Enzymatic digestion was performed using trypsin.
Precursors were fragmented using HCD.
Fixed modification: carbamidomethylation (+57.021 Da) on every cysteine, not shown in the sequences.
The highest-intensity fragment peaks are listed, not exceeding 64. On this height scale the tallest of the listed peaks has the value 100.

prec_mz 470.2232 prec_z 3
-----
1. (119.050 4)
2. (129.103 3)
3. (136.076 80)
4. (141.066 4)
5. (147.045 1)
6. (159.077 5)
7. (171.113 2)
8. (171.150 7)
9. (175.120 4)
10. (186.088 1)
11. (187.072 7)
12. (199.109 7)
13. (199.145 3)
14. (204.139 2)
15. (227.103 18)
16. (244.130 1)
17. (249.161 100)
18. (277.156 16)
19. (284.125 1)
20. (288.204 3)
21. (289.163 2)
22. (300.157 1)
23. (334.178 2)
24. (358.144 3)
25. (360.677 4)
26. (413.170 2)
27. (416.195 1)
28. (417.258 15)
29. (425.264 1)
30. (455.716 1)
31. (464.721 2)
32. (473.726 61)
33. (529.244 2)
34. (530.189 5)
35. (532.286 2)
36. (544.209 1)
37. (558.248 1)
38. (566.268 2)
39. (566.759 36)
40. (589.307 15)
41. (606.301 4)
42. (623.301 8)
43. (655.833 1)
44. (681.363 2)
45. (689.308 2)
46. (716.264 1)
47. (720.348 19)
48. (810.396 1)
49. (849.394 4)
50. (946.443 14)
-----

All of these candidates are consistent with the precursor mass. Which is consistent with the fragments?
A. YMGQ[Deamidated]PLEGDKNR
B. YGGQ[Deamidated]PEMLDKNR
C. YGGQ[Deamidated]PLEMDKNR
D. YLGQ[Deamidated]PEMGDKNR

YLGQ[Deamidated]PEMGDKNR (D).

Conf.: secure, 99%
Peak identities: 175.120 is y1; 289.163 is y2; 417.258 is y3; 532.286 is y4; 589.307 is y5; 720.348 is y6; 360.677 is y6 2+; 849.394 is y7; 946.443 is y8; 473.726 is y8 2+; 566.759 is y10 2+; 623.301 is y11 2+; 277.156 is b2; 334.178 is b3; 416.195 is y7-H2O 2+; 464.721 is y8-H2O 2+; 529.244 is y9-H2O 2+; 558.248 is y10-NH3 2+; 249.161 is a2; 159.077 is GQ[Deamidated]-CO internal; 171.113 is LG internal; 187.072 is GQ[Deamidated] internal; 199.109 is Q[Deamidated]P-CO internal; 227.103 is Q[Deamidated]P internal; 244.130 is DK internal; 284.125 is GQ[Deamidated]P internal; 300.157 is LGQ[Deamidated] internal; 358.144 is PEM internal; 413.170 is GQ[Deamidated]PE internal; 136.076 is imm Y